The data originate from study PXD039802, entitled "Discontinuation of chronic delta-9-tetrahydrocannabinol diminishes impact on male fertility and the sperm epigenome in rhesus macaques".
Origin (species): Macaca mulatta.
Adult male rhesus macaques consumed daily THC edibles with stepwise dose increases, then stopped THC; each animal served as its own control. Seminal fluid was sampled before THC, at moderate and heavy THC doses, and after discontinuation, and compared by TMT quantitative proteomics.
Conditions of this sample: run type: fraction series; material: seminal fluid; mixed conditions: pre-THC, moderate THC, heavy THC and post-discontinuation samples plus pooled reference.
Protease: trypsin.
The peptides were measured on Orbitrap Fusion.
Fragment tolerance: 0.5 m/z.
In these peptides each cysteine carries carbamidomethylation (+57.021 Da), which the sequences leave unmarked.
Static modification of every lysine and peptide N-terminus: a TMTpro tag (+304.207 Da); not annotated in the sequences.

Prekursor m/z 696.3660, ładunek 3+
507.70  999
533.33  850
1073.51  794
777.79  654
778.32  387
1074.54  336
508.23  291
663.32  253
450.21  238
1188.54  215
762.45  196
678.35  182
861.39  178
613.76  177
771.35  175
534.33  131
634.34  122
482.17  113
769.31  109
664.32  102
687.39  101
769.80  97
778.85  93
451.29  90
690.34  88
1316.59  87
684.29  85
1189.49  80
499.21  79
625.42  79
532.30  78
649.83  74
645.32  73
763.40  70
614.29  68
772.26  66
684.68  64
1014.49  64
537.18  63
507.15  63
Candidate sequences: {"LDTHQDPDVVNLNFR": "99%"}
Mods: only the fixed ones; Molecular formula: C85[13C]7H144N24[15N]2O29; Calculated mass: 2086.0768 Da; Precursor mass error: -0.3 ppm; Backbone bonds with an ion: 9 of 14; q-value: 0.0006; Order taken from the database: L1-D2, P7-D8, L12-R15
Annotated peaks:
507.70  999 b6++
533.33  850 b2
1073.51  794 y9
777.79  654 y13++
778.32  387 unknown
1074.54  336 y9 isotope
508.23  291 unknown
663.32  253 y5
450.21  238 b5++
1188.54  215 y10
762.45  196 y6
678.35  182 unknown
861.39  178 y7
613.76  177 b8++
771.35  175 b4
534.33  131 b2 isotope
634.34  122 b3
482.17  113 unknown
769.31  109 unknown
664.32  102 y5 isotope
687.39  101 unknown
769.80  97 b11++
778.85  93 unknown
451.29  90 unknown
690.34  88 precursor-H2O+++
1316.59  87 y11
684.29  85 unknown
1189.49  80 y10 isotope
499.21  79 unknown
625.42  79 unknown
532.30  78 y4-NH3
649.83  74 y11-H2O++
645.32  73 y5-H2O
763.40  70 y6 isotope
614.29  68 unknown
772.26  66 b4 isotope
684.68  64 unknown
1014.49  64 b6
537.18  63 y9++
507.15  63 unknown